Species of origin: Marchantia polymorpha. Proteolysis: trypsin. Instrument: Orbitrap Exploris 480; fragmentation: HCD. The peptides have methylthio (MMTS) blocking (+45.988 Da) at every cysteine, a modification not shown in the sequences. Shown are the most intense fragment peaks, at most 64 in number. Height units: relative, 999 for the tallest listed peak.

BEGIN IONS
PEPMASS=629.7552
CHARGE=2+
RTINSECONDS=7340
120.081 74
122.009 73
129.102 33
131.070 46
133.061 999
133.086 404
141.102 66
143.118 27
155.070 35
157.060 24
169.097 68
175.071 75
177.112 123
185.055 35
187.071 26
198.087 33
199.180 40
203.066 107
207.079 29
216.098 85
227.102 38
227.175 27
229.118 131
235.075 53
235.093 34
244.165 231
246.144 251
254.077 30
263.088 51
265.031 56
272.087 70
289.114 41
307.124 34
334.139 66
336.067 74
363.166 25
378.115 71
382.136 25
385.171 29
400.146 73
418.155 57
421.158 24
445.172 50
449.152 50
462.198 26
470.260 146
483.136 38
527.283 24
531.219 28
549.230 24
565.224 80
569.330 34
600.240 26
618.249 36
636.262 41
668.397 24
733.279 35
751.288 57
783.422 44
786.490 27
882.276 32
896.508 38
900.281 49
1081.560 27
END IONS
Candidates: {"DSSQFADCILN": "99%"}
Modified residues: only the fixed ones | Formula: C51H79N13O20S2 | Calculated monoisotopic mass: 1257.5006 Da | Precursor error: -3.8 ppm | Cleavages seen: 8 of 10 | Observed mass: 1257.496 Da | Peptide ends: one end was not made by the enzyme | Order taken from the database: D1-S2, S3-Q4
Marked peaks: {"120.081": "immonium F", "133.061": "y1", "175.071": "a2", "185.055": "b2-18", "187.071": "internal AD", "198.087": "internal SQ-18", "199.180": "internal IL-28", "203.066": "b2", "216.098": "internal SQ", "227.175": "internal IL", "229.118": "y2-17", "235.093": "internal CI-28", "246.144": "y2", "263.088": "internal CI", "265.031": "internal DC", "272.087": "b3-18", "334.139": "internal FAD", "336.067": "internal ADC", "363.166": "internal SQF", "378.115": "internal DCI", "400.146": "b4-18", "418.155": "b4", "449.152": "internal ADCI", "462.198": "internal QFAD", "483.136": "internal FADC", "565.224": "b5", "618.249": "b6-18", "636.262": "b6", "733.279": "b7-18", "751.288": "b7", "882.276": "b8-18", "900.281": "b8"}